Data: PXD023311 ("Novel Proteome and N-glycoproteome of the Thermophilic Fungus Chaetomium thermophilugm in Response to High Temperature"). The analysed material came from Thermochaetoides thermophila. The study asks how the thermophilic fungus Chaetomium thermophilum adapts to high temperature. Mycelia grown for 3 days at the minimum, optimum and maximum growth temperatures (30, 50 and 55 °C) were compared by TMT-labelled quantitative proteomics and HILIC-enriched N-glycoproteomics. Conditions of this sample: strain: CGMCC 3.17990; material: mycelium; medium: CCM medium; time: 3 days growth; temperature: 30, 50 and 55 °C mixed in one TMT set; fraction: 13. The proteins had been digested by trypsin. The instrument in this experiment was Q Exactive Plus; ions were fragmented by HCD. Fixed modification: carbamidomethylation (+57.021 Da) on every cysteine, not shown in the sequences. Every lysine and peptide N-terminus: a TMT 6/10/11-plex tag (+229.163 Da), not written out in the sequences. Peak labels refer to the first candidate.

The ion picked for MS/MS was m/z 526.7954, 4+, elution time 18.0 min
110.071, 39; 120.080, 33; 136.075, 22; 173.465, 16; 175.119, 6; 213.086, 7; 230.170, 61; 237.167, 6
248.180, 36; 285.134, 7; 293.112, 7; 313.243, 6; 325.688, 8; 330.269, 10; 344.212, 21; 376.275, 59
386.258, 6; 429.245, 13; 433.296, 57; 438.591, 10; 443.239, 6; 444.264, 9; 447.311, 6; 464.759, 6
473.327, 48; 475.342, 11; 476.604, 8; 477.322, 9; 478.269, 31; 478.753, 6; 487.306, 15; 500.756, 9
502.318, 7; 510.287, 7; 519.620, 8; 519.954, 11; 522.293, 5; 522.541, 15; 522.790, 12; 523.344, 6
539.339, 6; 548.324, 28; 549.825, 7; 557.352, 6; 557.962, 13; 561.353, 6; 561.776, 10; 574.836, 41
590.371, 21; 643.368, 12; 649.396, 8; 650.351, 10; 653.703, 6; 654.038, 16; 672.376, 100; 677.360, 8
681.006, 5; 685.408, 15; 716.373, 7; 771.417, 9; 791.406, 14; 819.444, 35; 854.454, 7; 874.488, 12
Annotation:
y1	376.275
y2	433.296
y3	548.324
y4	677.360
y5	791.406
y6(2+)	574.836
y7(2+)	643.368
y7(3+)	429.245
y8(3+)	478.269
b2	444.264
b3	557.352
b4	672.376
b5	819.444
b6(2+)	478.753
b7(3+)	438.591
b8(3+)	476.604
b9(3+)	519.620
b10(3+)	557.962
b3-H2O	539.339
p-H2O(4+)	522.293
p-NH3(4+)	522.541
int. FH	285.134
int. KNEN(deam)	716.373
imm. H	110.071
imm. F	120.080
tag ion	230.170
b9(3+)+i	519.954
p-NH3(4+)+i	522.790
Proposed sequence: DVLDFHKNEN(deam)GK (99%)
PTMs: deamidation on N10 | Calculated monoisotopic mass: 2103.1569 Da | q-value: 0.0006 | Measured neutral mass: 2103.152 Da | Order not fixed by the main ion series: D1-V2